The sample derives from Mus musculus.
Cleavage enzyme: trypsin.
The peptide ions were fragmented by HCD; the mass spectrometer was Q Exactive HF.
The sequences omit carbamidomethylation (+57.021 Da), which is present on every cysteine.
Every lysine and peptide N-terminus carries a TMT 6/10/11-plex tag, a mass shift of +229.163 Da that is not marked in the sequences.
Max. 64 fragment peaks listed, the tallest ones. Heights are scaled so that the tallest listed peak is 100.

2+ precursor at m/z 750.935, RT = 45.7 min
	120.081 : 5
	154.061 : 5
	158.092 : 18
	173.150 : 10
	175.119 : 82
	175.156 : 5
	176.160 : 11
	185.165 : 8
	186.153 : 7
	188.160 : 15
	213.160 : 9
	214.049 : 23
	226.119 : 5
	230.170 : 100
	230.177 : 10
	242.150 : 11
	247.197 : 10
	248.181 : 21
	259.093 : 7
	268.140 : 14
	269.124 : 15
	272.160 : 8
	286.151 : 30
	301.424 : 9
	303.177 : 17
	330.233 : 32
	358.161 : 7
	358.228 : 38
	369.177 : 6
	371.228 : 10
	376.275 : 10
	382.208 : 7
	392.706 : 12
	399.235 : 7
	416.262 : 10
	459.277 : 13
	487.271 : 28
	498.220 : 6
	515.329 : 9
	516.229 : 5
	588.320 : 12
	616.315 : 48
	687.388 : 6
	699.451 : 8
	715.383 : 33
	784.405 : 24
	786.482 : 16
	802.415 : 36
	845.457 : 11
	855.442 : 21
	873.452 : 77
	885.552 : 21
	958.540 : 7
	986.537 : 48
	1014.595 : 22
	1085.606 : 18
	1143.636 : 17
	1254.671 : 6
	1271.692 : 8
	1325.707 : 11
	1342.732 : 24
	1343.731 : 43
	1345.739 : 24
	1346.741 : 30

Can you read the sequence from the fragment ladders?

The precursor ion (m/z 750.935, charge 2+) has a neutral mass of 1499.855 Da.

From a start of water plus a proton (19.018), the y ions read from the C-terminal end:
y1 175.119: +156.101 = R
y2 303.177: +128.058 = Q
y3 416.262: +113.085 = L/I
y4 515.329: +99.067 = V
y6 699.451: +184.122 = a gap consistent with A + L/I
y7 786.482: +87.031 = S
y8 885.552: +99.070 = V
y9 1014.595: +129.043 = E
y10 1143.636: +129.041 = E
Difference between MH+ and the last y ion: 357.23 = Q with the terminal +229.16

b ladder, read from the N-terminal end, beginning with a proton (1.007):
b1 358.228: +357.221 = Q with the terminal +229.16
b2 487.271: +129.043 = E
b3 616.315: +129.044 = E
b4 715.383: +99.068 = V
b5 802.415: +87.032 = S
b6 873.452: +71.037 = A
b7 986.537: +113.085 = L/I
b8 1085.606: +99.069 = V
From the last b ion to the whole peptide (MH+, less water): 397.25 = a gap that this step does not resolve

The peptide that matches is QEEVSAIVIQR, with a calculated mass of 1499.851 Da. Caveat: nothing in these steps tells L from I.

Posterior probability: 99%
Assignments: 158.09 is y1-NH3 | 175.12 is y1 | 185.17 is int(IV-CO) | 213.16 is int(IV) | 230.17 is cleaved tag | 242.15 is int(IQ) | 259.09 is int(EE) | 272.16 is int(SAI) | 286.15 is y2-NH3 | 303.18 is y2 | 330.23 is a1 | 358.16 is int(EEV) | 358.23 is b1 | 371.23 is int(VSAI) | 399.24 is y3-NH3 | 416.26 is y3 | 459.28 is a2 | 487.27 is b2 | 515.33 is y4 | 588.32 is a3 | 616.32 is b3 | 687.39 is a4 | 699.45 is y6 | 715.38 is b4 | 784.41 is b5-H2O | 786.48 is y7 | 802.42 is b5 | 845.46 is a6 | 855.44 is b6-H2O | 873.45 is b6 | 885.55 is y8 | 958.54 is a7 | 986.54 is b7 | 1014.60 is y9 | 1085.61 is b8 | 1143.64 is y10